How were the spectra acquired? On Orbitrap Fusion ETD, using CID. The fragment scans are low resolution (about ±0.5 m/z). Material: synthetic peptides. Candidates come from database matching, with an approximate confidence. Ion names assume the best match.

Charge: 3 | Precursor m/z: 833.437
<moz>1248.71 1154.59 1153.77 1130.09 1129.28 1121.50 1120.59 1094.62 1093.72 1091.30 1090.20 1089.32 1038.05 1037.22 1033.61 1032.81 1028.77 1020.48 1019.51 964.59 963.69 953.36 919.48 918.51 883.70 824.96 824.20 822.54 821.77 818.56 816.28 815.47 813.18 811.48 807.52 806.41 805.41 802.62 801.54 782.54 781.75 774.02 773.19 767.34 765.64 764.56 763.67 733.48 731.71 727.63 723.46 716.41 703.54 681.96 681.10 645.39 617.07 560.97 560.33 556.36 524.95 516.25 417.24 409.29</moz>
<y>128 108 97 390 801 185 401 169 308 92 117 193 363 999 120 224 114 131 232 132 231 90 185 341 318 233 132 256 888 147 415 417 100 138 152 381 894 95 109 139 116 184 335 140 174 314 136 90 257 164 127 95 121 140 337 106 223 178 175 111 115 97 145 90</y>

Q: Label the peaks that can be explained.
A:
b4-NH3+ 409.29
y3+ 417.24
y4+ 516.25
b5-NH3+ 556.36
y5+ 645.39
b12-H2O++ or y11++ 681.10
b6-NH3+ 716.41
b6+ 733.48
y6+ 805.41
y6+ isotope 806.41
y15++ 883.70
y7+ 918.51
y7+ isotope 919.48
y16++ 963.69
y8+ 1019.51
y8+ isotope 1020.48
y17++ 1037.22
b19-H2O++ 1089.32
y18++ 1093.72
y9+ 1120.59
y9+ isotope 1121.50
y19++ 1129.28
b20-H2O++ 1153.77
y10+ 1248.71

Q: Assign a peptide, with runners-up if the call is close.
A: QLAIFC(cam)PHVALQTTIC(cam)EVLER
Certainty: 99%